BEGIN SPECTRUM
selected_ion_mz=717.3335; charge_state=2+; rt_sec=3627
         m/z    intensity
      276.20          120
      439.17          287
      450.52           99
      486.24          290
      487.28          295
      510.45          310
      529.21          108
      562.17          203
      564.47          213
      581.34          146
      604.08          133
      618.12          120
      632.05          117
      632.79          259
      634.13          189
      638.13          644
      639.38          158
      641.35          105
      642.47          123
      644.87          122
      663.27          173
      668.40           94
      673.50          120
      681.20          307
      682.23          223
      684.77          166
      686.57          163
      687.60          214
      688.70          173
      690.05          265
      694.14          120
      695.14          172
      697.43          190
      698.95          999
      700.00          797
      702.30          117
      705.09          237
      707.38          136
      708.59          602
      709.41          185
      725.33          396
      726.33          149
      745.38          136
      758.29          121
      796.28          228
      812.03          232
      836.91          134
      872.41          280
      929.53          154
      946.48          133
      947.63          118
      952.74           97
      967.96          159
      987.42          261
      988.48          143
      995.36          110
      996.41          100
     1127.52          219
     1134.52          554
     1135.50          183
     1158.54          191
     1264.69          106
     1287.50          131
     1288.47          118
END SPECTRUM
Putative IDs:
- GIEFDFSGAAYEK (0.99)
Chemical formula: C66H92N14O22
Error: +1.0 ppm
Matched intensity: 34%
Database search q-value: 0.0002
Protein match: Collagenase ColG (colG, Q9X721)
Protein's organism: Hathewaya histolytica
Order not shown by the fragments: G1-E3
Labelled peaks: y2 at 276.20, y3 at 439.17, b5 at 562.17, y5 at 581.34, y6 at 638.13, prec-H2O++ at 708.59, y7 at 725.33, y7 isotope at 726.33, b7 at 796.28, y8 at 872.41, y9 at 987.42, y9 isotope at 988.48, b10 at 995.36, y10 at 1134.52, y10 isotope at 1135.50, b11 at 1158.54, b12 at 1287.50, b12 isotope at 1288.47

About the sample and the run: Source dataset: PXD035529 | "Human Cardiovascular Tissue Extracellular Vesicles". Experimental condition: organism: Homo sapiens; material: carotid artery tissue extracellular vesicles. Protease: trypsin. Precursors were fragmented using CID; instrument: Orbitrap Fusion Lumos. Fragment tolerance: 0.5 m/z.